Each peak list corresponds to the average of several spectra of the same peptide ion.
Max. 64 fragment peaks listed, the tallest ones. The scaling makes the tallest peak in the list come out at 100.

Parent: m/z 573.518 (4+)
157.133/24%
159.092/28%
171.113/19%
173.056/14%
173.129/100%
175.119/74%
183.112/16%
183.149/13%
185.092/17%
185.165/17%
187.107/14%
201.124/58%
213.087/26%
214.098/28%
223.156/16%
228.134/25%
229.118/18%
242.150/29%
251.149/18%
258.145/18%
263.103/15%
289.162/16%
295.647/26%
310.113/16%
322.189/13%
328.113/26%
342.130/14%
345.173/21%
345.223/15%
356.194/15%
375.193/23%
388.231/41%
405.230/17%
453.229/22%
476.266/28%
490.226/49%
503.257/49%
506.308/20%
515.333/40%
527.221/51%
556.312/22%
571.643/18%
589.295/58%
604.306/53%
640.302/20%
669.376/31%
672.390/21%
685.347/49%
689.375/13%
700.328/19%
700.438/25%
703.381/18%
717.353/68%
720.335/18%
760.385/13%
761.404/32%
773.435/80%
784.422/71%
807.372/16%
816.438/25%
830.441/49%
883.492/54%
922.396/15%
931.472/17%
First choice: TELCKALANFMFDSDEAMVR (very likely, 90%)
Elemental formula: C98H155N25O32S3
Share of listed intensity explained: 15%
Organism: Escherichia coli
Residues whose order the peaks leave open: T1-A8, N9-F12, D15-E16, M18-V19
Peak annotations:
157.133/24% ?
159.092/28% ?
171.113/19% ?
173.056/14% ?
173.129/100% ?
175.119/74% y1
183.112/16% ?
183.149/13% ?
185.092/17% ?
185.165/17% ?
187.107/14% ?
201.124/58% ?
213.087/26% b2-18
214.098/28% ?
223.156/16% ?
228.134/25% ?
229.118/18% ?
242.150/29% ?
251.149/18% ?
258.145/18% ?
263.103/15% ?
289.162/16% ?
295.647/26% ?
310.113/16% ?
322.189/13% ?
328.113/26% ?
342.130/14% ?
345.173/21% ?
345.223/15% ?
356.194/15% ?
375.193/23% ?
388.231/41% ?
405.230/17% y3
453.229/22% ?
476.266/28% y4
490.226/49% ?
503.257/49% ?
506.308/20% ?
515.333/40% ?
527.221/51% ?
556.312/22% ?
571.643/18% ?
589.295/58% ?
604.306/53% ?
640.302/20% ?
669.376/31% ?
672.390/21% ?
685.347/49% b12(2+)
689.375/13% ?
700.328/19% ?
700.438/25% ?
703.381/18% ?
717.353/68% ?
720.335/18% y6
760.385/13% ?
761.404/32% ?
773.435/80% ?
784.422/71% ?
807.372/16% y7
816.438/25% ?
830.441/49% b8
883.492/54% ?
922.396/15% y8
931.472/17% ?

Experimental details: Sample organism: Escherichia coli. Fragmentation: HCD.